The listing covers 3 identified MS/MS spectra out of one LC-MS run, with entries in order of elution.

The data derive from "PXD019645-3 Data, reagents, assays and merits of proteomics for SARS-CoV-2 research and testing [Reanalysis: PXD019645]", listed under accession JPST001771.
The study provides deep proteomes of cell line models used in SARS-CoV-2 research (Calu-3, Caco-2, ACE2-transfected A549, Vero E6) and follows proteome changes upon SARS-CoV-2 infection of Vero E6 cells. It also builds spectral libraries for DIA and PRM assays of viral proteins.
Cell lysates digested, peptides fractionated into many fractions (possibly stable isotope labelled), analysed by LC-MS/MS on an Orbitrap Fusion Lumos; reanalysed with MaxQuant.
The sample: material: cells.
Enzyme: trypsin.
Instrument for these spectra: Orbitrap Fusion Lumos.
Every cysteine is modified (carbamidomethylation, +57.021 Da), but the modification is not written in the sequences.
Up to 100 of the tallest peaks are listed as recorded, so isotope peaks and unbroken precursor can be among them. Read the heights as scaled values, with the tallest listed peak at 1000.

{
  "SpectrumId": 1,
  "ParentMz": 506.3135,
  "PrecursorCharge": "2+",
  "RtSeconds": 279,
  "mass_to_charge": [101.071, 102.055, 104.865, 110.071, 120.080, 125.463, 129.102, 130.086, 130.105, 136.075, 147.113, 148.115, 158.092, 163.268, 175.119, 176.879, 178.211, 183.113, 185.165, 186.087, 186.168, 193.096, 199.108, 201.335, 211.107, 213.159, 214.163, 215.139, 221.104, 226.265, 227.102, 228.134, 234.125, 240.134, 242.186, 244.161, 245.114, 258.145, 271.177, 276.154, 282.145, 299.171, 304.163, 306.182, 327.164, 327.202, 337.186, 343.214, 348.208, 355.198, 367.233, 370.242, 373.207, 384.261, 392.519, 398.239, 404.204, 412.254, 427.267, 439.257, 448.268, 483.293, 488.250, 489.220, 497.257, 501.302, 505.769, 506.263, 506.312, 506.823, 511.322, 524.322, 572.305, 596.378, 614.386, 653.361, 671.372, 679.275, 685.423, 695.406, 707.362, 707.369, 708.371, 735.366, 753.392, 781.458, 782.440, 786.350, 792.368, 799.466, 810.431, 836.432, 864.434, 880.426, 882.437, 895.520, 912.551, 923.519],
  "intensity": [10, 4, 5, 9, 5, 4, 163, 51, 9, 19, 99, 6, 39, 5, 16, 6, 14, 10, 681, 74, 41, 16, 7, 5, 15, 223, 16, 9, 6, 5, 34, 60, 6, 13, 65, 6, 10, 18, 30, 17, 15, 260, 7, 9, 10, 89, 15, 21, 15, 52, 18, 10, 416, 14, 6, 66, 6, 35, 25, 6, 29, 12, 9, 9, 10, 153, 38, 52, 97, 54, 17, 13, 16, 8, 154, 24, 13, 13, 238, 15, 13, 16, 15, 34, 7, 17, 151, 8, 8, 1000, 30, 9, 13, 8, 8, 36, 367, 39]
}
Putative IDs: {"VLNALKPEK": "99%"}
Modified residues: none
Residues the ladder does not order: none
Fragment ions:
imm(E)	102.055
y1-18	129.102
y1-17	130.086
y1-18 iso1	130.105
y1	147.113
y1 iso1	148.115
internal NA-28	158.092
a2	185.165
internal NA	186.087
a2 iso1	186.168
internal PE-28	199.108
b2	213.159
b2 iso1	214.163
internal PE	227.102
internal LN	228.134
internal LK	242.186
y2-18	258.145
y2	276.154
internal LNA	299.171
b3	327.202
y6(2+)	343.214
y3-18	355.198
a4	370.242
y3	373.207
b4	398.239
internal LNAL	412.254
internal NALK	427.267
y8-17(2+)	448.268
y4-18	483.293
y4	501.302
p(2+)	506.312
b5	511.322
y5-18	596.378
y5	614.386
y6	685.423
y7-18	781.458
y7-17	782.440
y7	799.466
y8-17	895.520
y8	912.551

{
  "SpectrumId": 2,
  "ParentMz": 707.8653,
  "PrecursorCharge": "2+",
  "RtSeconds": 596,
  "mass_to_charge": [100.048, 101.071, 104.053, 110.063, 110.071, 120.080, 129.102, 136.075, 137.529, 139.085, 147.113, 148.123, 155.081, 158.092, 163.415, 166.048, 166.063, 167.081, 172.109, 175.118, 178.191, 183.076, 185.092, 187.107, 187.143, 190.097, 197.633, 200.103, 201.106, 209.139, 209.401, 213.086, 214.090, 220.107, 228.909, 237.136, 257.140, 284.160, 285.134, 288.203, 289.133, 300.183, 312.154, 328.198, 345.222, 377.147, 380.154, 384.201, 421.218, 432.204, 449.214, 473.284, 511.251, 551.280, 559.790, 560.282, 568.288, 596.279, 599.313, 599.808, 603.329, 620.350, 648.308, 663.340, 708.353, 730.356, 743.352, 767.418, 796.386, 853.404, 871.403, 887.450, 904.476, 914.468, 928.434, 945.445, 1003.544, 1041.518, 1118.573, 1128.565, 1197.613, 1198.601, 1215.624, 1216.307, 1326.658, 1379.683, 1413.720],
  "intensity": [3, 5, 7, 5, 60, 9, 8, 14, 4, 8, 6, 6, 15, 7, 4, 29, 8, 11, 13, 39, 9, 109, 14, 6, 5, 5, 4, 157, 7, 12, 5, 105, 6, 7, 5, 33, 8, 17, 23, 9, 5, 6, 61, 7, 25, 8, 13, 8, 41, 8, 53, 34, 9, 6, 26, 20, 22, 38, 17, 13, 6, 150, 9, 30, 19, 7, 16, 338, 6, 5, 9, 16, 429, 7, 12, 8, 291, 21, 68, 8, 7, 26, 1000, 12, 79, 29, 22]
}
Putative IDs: {"AQPDVHFFQGLR": "99%"}
Modified residues: none
Residues the ladder does not order: A1-Q2
Fragment ions:
imm(Q)	101.071
imm(H)	110.071
imm(F)	120.080
y1-17	158.092
a2	172.109
y1	175.118
b2-17	183.076
internal PD-28	185.092
b2	200.103
b2 iso1	201.106
internal VH-28	209.139
internal PD	213.086
internal PD iso1	214.090
internal VH	237.136
internal HF-28	257.140
internal HF	285.134
y2	288.203
internal PDV	312.154
y3-17	328.198
y3	345.222
internal VHF	384.201
internal HFF	432.204
internal PDVH	449.214
y4	473.284
b5	511.251
y9-17(2+)	551.280
y9(2+)	559.790
internal PDVHF	596.279
y10-18(2+)	599.313
y5-17	603.329
y5	620.350
b6	648.308
y11-18(2+)	663.340
internal PDVHFF	743.352
y6	767.418
y7-17	887.450
y7	904.476
y8	1003.544
y9	1118.573
y10-18	1197.613
y10-17	1198.601
y10	1215.624
y11-17	1326.658

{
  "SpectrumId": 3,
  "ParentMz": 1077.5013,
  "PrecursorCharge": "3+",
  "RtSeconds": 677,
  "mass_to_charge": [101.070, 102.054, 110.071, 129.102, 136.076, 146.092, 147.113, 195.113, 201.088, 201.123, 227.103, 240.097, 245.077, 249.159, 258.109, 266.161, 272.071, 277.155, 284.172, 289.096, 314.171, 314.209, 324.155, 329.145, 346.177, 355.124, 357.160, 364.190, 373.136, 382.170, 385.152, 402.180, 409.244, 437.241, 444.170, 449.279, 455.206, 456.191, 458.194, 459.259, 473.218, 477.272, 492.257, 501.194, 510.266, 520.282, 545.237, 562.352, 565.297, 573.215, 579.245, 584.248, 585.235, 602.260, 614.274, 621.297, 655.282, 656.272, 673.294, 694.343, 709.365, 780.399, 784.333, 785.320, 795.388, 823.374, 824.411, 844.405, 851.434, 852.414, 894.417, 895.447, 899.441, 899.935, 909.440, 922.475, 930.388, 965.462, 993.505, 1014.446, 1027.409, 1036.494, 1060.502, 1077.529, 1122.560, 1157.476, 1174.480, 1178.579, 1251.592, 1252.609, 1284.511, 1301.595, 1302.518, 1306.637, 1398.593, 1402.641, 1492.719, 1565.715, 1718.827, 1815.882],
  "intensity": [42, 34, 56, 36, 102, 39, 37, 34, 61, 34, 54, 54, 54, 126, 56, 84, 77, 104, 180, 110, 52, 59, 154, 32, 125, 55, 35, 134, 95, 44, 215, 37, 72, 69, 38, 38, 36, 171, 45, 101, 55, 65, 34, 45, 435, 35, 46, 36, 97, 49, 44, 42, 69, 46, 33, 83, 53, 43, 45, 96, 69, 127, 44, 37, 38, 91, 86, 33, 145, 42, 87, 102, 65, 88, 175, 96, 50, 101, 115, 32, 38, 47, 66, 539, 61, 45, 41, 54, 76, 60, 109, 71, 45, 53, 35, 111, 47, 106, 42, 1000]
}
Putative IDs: {"QCLAEAEQDEQLPPELQEEAAAAAQPEHK": "99%"}
Modified residues: only the fixed ones
Residues the ladder does not order: Q1-C2, E7-Q8, D9-E10, P14-E15, L16-Q17, A24-Q25, P26-E27
Fragment ions:
a1	101.070
imm(E)	102.054
imm(H)	110.071
y1-18	129.102
y1	147.113
internal PP	195.113
internal AE	201.088
internal PE	227.103
internal EQ-18	240.097
internal DE	245.077
internal EQ	258.109
y2-18	266.161
b2-17	272.071
y2	284.172
b2	289.096
internal LAE	314.171
internal PPE	324.155
internal AEQ	329.145
y6-18(2+)	346.177
internal EQD-18	355.124
internal EQD	373.136
b3-17	385.152
b3	402.180
internal LPPE	437.241
internal AEQD	444.170
b4-18	455.206
b4-17	456.191
b4	473.218
y4-18	492.257
internal QDEQ	501.194
y4	510.266
internal PPELQ	565.297
b5-18	584.248
b5-17	585.235
b5	602.260
y5-17	621.297
b6-18	655.282
b6-17	656.272
b6	673.294
internal PPELQE	694.343
y6	709.365
y7	780.399
b7-18	784.333
b7-17	785.320
y8	851.434
y17-18(2+)	899.441
y17-17(2+)	899.935
y9	922.475
b8	930.388
y10	993.505
b9-18	1027.409
y11	1122.560
b10	1174.480
y12	1251.592
b11-18	1284.511
b11	1302.518
b12-17	1398.593
y14	1492.719
y16	1718.827
y17	1815.882